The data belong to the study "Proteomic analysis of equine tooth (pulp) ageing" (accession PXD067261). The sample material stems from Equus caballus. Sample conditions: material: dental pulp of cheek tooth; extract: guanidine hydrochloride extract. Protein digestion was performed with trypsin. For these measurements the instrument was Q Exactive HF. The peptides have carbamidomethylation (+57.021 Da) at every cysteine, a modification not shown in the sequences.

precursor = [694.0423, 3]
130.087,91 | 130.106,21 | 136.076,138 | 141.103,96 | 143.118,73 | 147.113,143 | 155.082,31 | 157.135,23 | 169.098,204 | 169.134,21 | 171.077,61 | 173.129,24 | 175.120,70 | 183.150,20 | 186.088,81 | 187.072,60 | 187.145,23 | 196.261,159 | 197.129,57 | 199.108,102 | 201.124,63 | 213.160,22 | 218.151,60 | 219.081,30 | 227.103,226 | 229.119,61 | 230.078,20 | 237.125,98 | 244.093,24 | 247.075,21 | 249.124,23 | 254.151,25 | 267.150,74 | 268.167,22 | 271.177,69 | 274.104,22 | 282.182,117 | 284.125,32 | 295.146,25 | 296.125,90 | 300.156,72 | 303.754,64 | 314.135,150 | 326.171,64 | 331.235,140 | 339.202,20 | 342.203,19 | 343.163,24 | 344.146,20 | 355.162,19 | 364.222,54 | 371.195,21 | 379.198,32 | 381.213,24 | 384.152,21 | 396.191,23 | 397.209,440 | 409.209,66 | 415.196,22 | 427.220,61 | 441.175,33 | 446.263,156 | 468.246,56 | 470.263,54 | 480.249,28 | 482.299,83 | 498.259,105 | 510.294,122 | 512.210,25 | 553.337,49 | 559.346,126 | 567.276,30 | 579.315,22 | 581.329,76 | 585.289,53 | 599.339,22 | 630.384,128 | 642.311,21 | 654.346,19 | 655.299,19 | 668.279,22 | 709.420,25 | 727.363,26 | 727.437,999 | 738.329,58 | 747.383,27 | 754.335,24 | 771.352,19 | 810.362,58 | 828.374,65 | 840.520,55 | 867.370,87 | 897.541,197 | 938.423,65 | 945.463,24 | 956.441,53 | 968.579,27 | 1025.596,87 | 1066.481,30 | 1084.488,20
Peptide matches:
1) GVPESLASGEGAGAGLPALDLAK (90%)
Modifications: none; Error: +9.7 ppm; Cleavages seen: 13 of 22; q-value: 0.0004; Species: Equus caballus; Precursor neutral mass: 2079.105 Da; Order not shown by the fragments: G1-P3, E4-A7, S8-A12
Annotation:
130.087: y1-17
147.113: y1
186.088: int. GAG
201.124: y2-17
218.151: y2
244.093: int. GEG
254.151: b3
268.167: int. GLP
274.104: int. SGE
282.182: int. LPA
296.125: int. PES-18
300.156: int. ALD
314.135: int. PES
326.171: int. VPE
331.235: y3
339.202: int. AGLP
342.203: int. LDL
364.222: y7^2
397.209: int. PALD
427.220: int. PESL
446.263: y4
498.259: int. PESLA
510.294: int. PALDL
559.346: y5
581.329: int. PALDLA
585.289: int. PESLAS
630.384: y6
654.346: b7
709.420: y7-18
727.437: y7
840.520: y8
897.541: y9
968.579: y10
1025.596: y11